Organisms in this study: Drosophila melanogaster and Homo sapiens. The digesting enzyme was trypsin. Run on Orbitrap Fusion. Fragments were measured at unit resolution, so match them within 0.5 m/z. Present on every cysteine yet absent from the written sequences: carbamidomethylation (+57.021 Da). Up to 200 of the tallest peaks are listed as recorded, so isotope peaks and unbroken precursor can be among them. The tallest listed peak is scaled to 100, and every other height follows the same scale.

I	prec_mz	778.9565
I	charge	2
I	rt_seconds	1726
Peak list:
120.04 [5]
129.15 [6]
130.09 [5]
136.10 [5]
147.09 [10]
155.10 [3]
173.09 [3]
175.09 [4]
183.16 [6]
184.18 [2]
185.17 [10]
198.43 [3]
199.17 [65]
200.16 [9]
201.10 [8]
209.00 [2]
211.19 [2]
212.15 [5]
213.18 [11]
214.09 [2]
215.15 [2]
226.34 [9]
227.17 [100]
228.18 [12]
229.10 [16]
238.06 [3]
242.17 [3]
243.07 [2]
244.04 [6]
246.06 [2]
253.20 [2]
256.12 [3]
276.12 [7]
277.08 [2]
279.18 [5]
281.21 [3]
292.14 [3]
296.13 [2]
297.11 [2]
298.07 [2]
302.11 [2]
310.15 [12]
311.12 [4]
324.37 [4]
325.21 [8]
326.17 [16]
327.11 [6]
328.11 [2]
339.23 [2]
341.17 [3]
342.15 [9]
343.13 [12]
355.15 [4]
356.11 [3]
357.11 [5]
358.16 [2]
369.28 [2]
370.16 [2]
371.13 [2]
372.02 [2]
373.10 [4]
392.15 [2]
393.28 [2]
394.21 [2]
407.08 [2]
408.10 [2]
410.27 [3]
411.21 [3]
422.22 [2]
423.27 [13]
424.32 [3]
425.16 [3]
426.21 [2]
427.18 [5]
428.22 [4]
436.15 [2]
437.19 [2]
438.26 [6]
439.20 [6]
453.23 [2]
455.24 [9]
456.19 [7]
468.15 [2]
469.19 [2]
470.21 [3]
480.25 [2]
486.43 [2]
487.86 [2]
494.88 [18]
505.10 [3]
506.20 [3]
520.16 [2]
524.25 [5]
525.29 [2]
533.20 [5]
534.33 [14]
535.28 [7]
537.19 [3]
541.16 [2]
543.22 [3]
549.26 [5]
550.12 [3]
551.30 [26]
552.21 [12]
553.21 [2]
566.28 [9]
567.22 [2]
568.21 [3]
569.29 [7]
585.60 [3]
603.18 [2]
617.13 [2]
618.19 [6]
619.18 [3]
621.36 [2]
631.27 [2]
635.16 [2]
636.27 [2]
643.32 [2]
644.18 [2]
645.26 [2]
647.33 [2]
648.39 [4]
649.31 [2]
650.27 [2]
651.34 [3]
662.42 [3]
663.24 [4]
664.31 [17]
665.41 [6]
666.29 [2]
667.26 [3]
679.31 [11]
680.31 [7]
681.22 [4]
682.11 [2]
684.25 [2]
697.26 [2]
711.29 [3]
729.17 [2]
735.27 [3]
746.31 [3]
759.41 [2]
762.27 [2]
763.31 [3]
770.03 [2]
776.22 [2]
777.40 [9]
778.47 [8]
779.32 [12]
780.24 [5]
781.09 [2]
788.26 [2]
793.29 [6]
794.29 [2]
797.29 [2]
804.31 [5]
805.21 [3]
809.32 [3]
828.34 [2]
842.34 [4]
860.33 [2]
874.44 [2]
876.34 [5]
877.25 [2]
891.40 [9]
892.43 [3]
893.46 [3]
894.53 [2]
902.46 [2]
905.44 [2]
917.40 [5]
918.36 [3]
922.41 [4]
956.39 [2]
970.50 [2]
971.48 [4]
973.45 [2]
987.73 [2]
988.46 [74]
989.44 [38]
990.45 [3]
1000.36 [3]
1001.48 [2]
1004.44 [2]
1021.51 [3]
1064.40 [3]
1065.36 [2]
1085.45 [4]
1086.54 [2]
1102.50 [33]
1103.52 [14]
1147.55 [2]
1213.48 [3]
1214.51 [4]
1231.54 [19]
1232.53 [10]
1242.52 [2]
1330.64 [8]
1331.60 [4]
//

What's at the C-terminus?
Lysine, i.e. K.

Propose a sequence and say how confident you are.
* ILVENPNLLQLYK (high, 99%)

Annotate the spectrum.
ion	m/z
immonium Y	136.10
y1	147.09
a2	199.17
b2	227.17
y2-H2O	292.14
y2	310.15
b3	326.17
y3	423.27
y3 isotope	424.32
b4	455.24
y8++	494.88
y4-NH3	534.33
y4-NH3 isotope	535.28
y4 or b5-H2O	551.30
b5	569.29
b6-H2O	648.39
y5	664.31
y5 isotope	665.41
y7	891.40
y7 isotope	892.43
y8-NH3	971.48
y8	988.46
y8 isotope	989.44
y9	1102.50
y9 isotope	1103.52
y10	1231.54
y10 isotope	1232.53
y11	1330.64
y11 isotope	1331.60

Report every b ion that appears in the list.
b2, b3, b4 and b5.

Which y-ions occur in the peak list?
y1, y2, y3, y5, y7, y8, y9, y10 and y11.

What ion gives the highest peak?
It is b2 at m/z 227.17: the first 2 residues (IL), charge 1+.